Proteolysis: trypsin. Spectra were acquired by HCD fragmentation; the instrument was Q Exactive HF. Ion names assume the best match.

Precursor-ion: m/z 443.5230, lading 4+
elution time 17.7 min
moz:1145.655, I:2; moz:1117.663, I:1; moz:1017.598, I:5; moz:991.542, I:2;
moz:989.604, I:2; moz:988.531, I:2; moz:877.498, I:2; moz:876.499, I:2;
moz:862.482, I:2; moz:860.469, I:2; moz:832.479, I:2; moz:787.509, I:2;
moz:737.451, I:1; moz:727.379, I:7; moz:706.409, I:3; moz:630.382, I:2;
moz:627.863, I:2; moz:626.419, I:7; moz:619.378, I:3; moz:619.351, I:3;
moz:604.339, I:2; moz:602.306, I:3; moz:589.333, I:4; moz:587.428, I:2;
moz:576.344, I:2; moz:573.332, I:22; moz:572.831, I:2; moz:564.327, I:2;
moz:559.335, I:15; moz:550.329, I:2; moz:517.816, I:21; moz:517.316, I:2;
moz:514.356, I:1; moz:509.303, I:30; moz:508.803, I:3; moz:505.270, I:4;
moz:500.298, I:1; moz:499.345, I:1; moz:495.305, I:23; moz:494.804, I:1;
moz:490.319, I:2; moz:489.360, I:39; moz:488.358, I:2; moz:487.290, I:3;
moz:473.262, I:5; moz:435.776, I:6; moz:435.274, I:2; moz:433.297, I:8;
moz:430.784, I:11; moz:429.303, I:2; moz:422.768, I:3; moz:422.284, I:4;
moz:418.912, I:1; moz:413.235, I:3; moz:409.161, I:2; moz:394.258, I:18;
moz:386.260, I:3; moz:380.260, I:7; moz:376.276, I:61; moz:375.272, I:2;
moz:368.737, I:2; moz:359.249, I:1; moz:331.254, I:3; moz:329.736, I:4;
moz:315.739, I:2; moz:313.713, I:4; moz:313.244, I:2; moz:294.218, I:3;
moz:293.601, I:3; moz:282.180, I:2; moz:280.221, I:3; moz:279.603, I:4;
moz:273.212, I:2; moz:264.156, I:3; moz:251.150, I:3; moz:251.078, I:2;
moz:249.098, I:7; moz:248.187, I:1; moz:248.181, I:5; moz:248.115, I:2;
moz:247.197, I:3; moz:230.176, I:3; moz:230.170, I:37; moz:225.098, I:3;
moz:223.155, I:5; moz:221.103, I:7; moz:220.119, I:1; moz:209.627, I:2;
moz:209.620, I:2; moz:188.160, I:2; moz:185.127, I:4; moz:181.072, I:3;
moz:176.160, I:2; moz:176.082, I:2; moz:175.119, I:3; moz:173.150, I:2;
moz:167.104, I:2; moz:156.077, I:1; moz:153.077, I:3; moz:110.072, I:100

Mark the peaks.
110.072 (imm(H)); 223.155 (int HI-CO); 230.170 (intact tag); 251.150 (int HI); 294.218 (b1++); 313.713 (y3++); 329.736 (b2++); 359.249 (y1-NH3); 376.276 (y1); 394.258 (b3++); 435.776 (b4-H2O++); 489.360 (y2); 500.298 (b5-H2O++); 509.303 (b5++); 564.327 (b6-H2O++); 573.332 (b6++); 587.428 (b1); 626.419 (y3); 737.451 (y4-NH3); 787.509 (b3); 989.604 (a5); 1017.598 (b5); 1117.663 (a6); 1145.655 (b6)

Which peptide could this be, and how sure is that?
[TMT6plex]-K[TMT6plex]AETEQHIK[TMT6plex] (high)

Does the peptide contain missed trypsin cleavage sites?
The chain stayed uncut after K1, which makes 1.

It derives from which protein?
Arf-GAP with Rho-GAP domain, ANK repeat and PH domain-containing protein 1 (ARAP1, Q96P48), residues 1184 to 1192.

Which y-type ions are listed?
y1, y2 and y3.